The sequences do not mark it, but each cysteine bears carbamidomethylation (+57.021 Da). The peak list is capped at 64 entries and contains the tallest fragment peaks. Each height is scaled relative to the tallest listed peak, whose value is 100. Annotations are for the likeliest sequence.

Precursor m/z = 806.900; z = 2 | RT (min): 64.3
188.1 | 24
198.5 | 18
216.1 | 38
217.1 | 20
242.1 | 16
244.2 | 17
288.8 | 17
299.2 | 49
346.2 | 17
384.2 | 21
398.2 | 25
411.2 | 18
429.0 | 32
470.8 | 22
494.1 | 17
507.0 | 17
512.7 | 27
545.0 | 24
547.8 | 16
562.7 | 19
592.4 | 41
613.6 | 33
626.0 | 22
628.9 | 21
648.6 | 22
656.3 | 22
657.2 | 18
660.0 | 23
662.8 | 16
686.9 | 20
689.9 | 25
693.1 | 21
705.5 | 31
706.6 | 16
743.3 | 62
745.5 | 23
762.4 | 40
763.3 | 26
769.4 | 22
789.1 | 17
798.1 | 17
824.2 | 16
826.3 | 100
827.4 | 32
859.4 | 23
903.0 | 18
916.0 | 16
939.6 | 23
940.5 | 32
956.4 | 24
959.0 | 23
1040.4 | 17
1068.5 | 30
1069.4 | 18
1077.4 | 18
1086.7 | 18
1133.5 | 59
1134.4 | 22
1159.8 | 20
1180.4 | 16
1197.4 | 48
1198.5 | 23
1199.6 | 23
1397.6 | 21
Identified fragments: 188.1 [a2], 216.1 [b2], 299.2 [b3-H2O], 346.2 [y4], 398.2 [b4-H2O], 545.0 [b5], 656.3 [y6], 769.4 [y7], 798.1 [prec-H2O++], 826.3 [y8], 827.4 [y8 M+1], 939.6 [y9 or b9-H2O], 1068.5 [y10], 1069.4 [y10 M+1], 1180.4 [y11-NH3], 1197.4 [y11], 1198.5 [y11 M+1], 1397.6 [y13]
Candidates, best first: {"NTTVEELGLYM(+15.99)AGAK": 0.99}
Mods: oxidation on M11
Calculated mass: 1611.7814 Da
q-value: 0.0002
From protein: ABC transporter, ATP-binding protein (HMPREF0389_01013, D6GQN8)
Location: 488-502
Taxon: Filifactor alocis
Neutral mass: 1611.785 Da

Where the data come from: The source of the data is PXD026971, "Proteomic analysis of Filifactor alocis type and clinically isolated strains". The biological source of the sample is Filifactor alocis. Conditions of this sample: material: cells; medium: fastidious anaerobe agar; time: 3 days; extract: tryptic digest (PreOmics iST). The proteins had been digested by trypsin. Mass spectrometer Orbitrap Fusion, fragmentation HCD. Fragments were measured at unit resolution, so match them within 0.5 m/z.